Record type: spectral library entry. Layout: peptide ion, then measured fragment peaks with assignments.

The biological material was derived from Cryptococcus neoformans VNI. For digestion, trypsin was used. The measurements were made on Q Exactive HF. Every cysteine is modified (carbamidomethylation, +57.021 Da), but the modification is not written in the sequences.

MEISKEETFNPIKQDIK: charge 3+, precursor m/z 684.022
[
56.050(4)
70.066(8) "imm. P"
72.081(2)
73.291(1)
84.045(2) "imm. E-H2O"
84.081(6) "imm. K-NH3"
86.097(18) "imm. L/I"
87.056(5) "imm. N"
102.055(2) "imm. E"
104.053(30) "imm. M"
105.192(1)
120.081(10) "imm. F"
129.102(25) "y1-H2O"
130.086(6) "y1-NH3"
147.113(30) "y1"
157.595(1)
173.129(12) "int. IS-CO"
175.119(1)
183.149(4)
186.123(2)
188.074(4)
201.123(5) "int. IS"
202.240(2)
212.548(4)
212.560(33)
215.139(2)
216.134(3) "int. SK"
233.095(19) "a2"
240.154(1)
242.186(7) "y2-H2O"
244.165(2)
260.197(100) "y2"
261.090(59) "b2"
310.203(1)
326.997(1)
329.218(2) "int. ISK"
354.125(1)
362.109(1)
372.188(2) "int. KQD"
374.175(8) "b3"
375.225(2) "y3"
421.260(12) "y7²⁺"
443.194(2) "b4-H2O"
461.205(3) "b4"
469.767(2) "y8-NH3²⁺"
478.283(2) "y8²⁺"
483.776(2)
485.273(2) "y4-H2O"
493.187(1)
503.280(3) "y4"
582.324(3) "int. PIKQD"
590.843(2)
597.323(2) "y15³⁺"
597.666(2)
602.843(2)
605.275(4) "b10²⁺"
631.377(6) "y5"
766.391(2)
838.947(2) "y14²⁺"
841.511(4) "y7"
970.335(2)
1053.998(2)
1223.807(2)
1419.579(2)
]
Estimated confidence: almost certain, 99%

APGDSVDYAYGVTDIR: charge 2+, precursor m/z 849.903
[
65.944(4)
70.066(18) "imm. P"
72.081(19) "imm. V"
86.097(29) "imm. L/I"
88.349(5)
101.071(6)
102.055(5)
105.922(4)
105.964(5)
110.071(8)
120.081(7)
129.102(12)
133.263(4)
136.076(10) "imm. Y"
141.102(21) "a2"
163.407(5)
169.097(22) "b2"
175.119(16) "y1"
186.123(9)
214.119(5)
226.118(11) "b3"
234.144(6)
270.108(30) "int. PGD"
288.202(100) "y2"
324.130(8)
341.144(37) "b4"
357.577(5)
413.216(6)
423.909(5)
428.176(6) "b5"
429.180(7)
472.202(5)
499.249(6) "a6"
504.279(14) "y4"
509.235(9) "b6-H2O"
527.243(12) "b6"
571.235(6) "int. PGDSVD"
592.388(6)
608.251(5)
642.271(16) "b7"
660.366(21) "y6"
663.306(5)
663.370(5)
687.362(5)
714.903(13)
714.974(11)
814.376(6) "y15²⁺"
894.464(6) "y8"
963.391(5)
1214.550(6)
]
Estimated confidence: almost certain, 99%

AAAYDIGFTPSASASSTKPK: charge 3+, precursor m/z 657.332
[
70.066(12) "imm. P"
72.081(10)
74.061(7) "y1²⁺"
84.081(4) "imm. K-NH3"
86.097(27) "imm. L/I"
101.071(4)
110.072(4)
115.087(53) "a2"
120.081(9) "imm. F"
129.102(15) "y1-H2O"
136.076(36) "imm. Y"
143.082(100) "b2"
147.113(6) "y1"
166.062(3)
169.097(28)
185.129(5)
200.140(3)
201.123(7)
205.097(6) "int. GF"
207.113(27) "int. AY-CO"
214.119(70) "b3"
214.130(4)
234.124(3)
235.108(15) "int. AY"
244.166(16) "y2"
249.124(3) "int. FT"
251.150(17)
270.156(4)
279.097(9) "int. YD"
286.140(6) "int. DIG"
304.035(5)
306.144(14) "int. AAY"
308.161(5)
326.171(6)
329.145(4)
332.161(5)
349.187(15) "a4"
350.134(29) "int. AYD"
352.198(14)
358.172(4)
372.261(3) "y3"
377.182(9) "b4"
419.230(4) "int. IGFT"
421.172(7) "int. AAYD"
433.209(5) "int. DIGF"
435.223(4)
442.230(5)
453.289(6)
463.219(4) "int. AYDI"
474.198(6) "b5-H2O"
492.209(14) "b5"
530.785(32) "y11²⁺"
534.255(11)
577.297(5) "a6"
581.311(13) "y12²⁺"
605.293(7) "b6"
647.370(8) "y6"
647.867(22)
654.843(5) "y13²⁺"
674.347(5) "y14-H2O²⁺"
683.354(35) "y14²⁺"
739.895(10) "y15²⁺"
787.910(4)
797.409(12) "y16²⁺"
]
Estimated confidence: almost certain, 99%

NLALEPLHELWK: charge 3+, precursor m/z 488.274
[
70.066(13) "imm. P"
72.081(18)
74.061(3) "y1²⁺"
84.045(2) "imm. E-H2O"
84.081(5) "imm. K-NH3"
86.097(100) "imm. L/I"
87.056(7) "a1"
88.040(20)
102.055(6) "imm. E"
104.053(3)
110.072(5) "imm. H"
120.081(7)
129.102(12) "y1-H2O"
130.086(5) "y1-NH3"
136.075(5)
141.102(3)
143.118(3)
147.113(11) "y1"
155.118(9)
157.133(24) "int. LA-CO"
159.092(4) "imm. W"
169.133(14)
173.056(3)
173.128(6)
175.119(5)
183.113(15)
183.149(3) "int. PL-CO"
185.128(30) "int. LA"
185.165(4)
199.181(2)
200.139(77) "a2"
201.124(4)
211.108(2) "b2-NH3"
211.144(3) "int. PL"
212.614(21)
215.139(7) "int. LE-CO"
216.098(3)
217.137(20)
219.113(2)
227.175(3)
228.134(26) "b2"
230.077(3)
240.134(2)
243.134(6) "int. LE"
245.131(14)
263.142(5)
265.118(2)
282.145(3) "b3-NH3"
299.172(6) "b3"
308.196(4)
314.170(3) "int. ALE"
333.192(2) "y2"
461.760(16) "y7²⁺"
515.329(3)
517.276(8) "y8-H2O²⁺"
520.286(4)
532.323(3)
575.318(3) "y4"
603.359(5)
616.376(6)
618.340(7) "y10²⁺"
712.378(4) "y5"
729.460(10)
922.516(4) "y7"
]
Estimated confidence: almost certain, 99%

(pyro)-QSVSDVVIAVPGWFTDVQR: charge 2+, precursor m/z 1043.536
[
55.365(2)
58.010(2)
68.112(2)
70.066(3) "imm. P"
72.081(5) "imm. V"
86.097(4) "imm. L/I"
91.476(2)
98.766(2)
102.055(2)
109.817(2)
112.896(2)
120.081(3) "imm. F"
136.075(2)
173.129(2)
173.815(2)
175.119(7) "y1"
183.445(2)
187.122(2)
258.583(2)
270.145(2) "a3"
280.130(3) "b3-H2O"
298.140(12) "b3"
302.134(2) "int. VSD"
303.177(6) "y2"
304.057(7)
325.970(2)
354.512(2)
367.161(3) "b4-H2O"
383.265(3) "int. VVIA"
385.172(2) "b4"
401.203(5) "int. VSDV"
402.246(5) "y3"
482.188(20) "b5-H2O"
500.198(49) "b5"
517.273(5) "y4"
571.272(12) "a6"
581.257(4) "b6-H2O"
585.326(4)
597.804(2)
599.267(100) "b6"
611.311(2)
618.317(3) "y5"
649.271(2)
670.341(2) "a7"
698.335(69) "b7"
713.124(3)
731.057(3)
765.392(3) "y6"
811.418(28) "b8"
882.456(19) "b9"
1105.549(4) "y9"
1106.538(3)
1890.954(3)
]
Estimated confidence: almost certain, 99%

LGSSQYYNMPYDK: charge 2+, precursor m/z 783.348
[
60.045(6) "imm. S"
70.066(7) "imm. P"
72.081(8)
84.045(3) "imm. Q-NH3"
84.081(4) "imm. K-NH3"
86.097(53) "imm. L/I"
101.071(14) "imm. Q"
120.081(4)
129.102(9) "y1-H2O"
130.086(6) "y1-NH3"
136.076(14) "imm. Y"
143.118(5) "a2"
147.076(5) "int. SS-CO"
147.113(25) "y1"
157.060(5) "int. SS-H2O"
159.076(4)
159.113(29)
171.113(25) "b2"
175.071(5) "int. SS"
175.118(10)
186.087(5)
187.107(36)
212.996(48)
213.123(5)
216.097(10) "int. SQ"
228.097(4)
235.107(4)
235.144(5)
240.134(6) "b3-H2O"
258.144(34) "b3"
262.139(17) "y2"
299.172(4)
300.155(4)
304.161(4)
309.155(4)
327.166(14) "b4-H2O"
345.176(12) "b4"
360.151(4) "int. GSSQ"
361.134(5)
362.203(4)
369.223(17)
376.149(5) "int. PYD"
389.145(8)
396.187(6)
398.170(5)
401.239(4)
425.203(5) "y3"
433.204(8)
438.198(6)
447.220(11)
455.223(10) "b5-H2O"
473.234(9) "b5"
499.219(4)
522.255(100) "y4"
532.271(5)
546.287(6)
601.273(3)
618.291(7) "b6-H2O"
633.320(6)
636.298(4) "b6"
645.332(4)
647.332(5)
653.292(10) "y5"
767.338(8) "y6"
]
Estimated confidence: almost certain, 99%